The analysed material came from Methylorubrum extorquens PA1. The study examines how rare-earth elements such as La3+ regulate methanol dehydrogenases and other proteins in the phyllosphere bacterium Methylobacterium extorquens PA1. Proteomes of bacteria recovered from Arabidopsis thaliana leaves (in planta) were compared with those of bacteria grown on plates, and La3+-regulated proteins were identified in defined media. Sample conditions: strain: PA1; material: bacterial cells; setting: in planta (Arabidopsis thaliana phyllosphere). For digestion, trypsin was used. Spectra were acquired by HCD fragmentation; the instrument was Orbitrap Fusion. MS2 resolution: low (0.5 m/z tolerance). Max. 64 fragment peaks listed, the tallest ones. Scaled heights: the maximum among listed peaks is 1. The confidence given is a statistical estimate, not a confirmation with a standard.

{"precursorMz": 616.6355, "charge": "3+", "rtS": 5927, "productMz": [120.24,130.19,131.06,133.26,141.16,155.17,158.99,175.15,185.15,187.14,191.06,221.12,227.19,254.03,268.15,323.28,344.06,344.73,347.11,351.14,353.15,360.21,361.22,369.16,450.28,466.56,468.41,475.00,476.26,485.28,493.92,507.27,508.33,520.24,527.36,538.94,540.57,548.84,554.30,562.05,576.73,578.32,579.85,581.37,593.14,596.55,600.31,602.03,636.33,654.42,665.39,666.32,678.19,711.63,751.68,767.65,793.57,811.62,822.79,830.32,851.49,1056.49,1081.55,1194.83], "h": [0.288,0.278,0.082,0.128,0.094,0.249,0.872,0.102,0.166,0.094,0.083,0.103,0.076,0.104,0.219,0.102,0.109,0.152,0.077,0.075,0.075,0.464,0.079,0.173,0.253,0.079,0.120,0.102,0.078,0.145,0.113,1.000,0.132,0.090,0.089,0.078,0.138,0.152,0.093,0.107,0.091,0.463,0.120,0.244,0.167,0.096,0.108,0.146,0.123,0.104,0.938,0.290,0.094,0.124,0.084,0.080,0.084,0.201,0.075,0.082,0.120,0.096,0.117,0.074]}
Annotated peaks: {"y4+": 507.27, "y6+": 665.39, "Imm-W": 158.99, "y3+": 360.21, "y5+": 578.32, "y6+ isotope": 666.32, "Imm-F": 120.24, "y4+ isotope": 508.33, "y7+": 851.49, "y9+": 1081.55, "b7+": 654.42, "y1+": 175.15, "b2+": 187.14, "y3+ isotope": 361.22}
Assignment: DAPGLTVIDDWSAFGQR [0.99]
Theoretical neutral mass: 1846.8850 Da
Error: -0.2 ppm
Bonds covered: 9 of 16
Stretches of unproven order: D1-A2, P3-V7, G15-Q16